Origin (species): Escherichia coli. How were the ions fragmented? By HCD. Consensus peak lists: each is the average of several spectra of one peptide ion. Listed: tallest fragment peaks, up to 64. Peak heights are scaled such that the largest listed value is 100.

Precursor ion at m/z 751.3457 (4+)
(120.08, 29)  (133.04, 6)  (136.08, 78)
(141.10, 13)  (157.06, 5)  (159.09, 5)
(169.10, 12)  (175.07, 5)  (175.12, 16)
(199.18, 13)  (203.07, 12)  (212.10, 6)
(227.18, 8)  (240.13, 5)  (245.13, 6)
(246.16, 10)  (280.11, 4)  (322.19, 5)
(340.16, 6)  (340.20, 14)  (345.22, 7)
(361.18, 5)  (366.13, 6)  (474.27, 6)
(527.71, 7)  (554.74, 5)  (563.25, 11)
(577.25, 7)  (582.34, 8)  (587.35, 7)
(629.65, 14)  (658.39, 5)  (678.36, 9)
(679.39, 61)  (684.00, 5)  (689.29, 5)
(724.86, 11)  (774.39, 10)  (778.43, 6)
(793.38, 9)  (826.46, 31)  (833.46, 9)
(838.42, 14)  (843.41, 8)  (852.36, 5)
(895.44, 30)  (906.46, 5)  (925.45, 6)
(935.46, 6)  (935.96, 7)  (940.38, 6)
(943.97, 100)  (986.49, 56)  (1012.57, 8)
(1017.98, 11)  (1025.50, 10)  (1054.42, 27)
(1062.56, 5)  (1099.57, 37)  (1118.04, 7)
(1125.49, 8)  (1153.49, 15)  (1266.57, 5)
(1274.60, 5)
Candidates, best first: {"APAMMAGHSLGEY[Phospho]SALVCAGVIDFADAVR": 0.80, "APAMMAGHSLGEYS[Phospho]ALVCAGVIDFADAVR": 0.05}
Too few site-determining ions to place the modification firmly.
Species: Escherichia coli
Peak annotations, taking the likeliest candidate:
136.08	Y immonium
120.08	F immonium
175.12	y_1
141.10	a_2
169.10	b_2
793.38	y_7
678.36	y_6
345.22	y_3
906.46	y_8
240.13	b_3
1062.56	y_10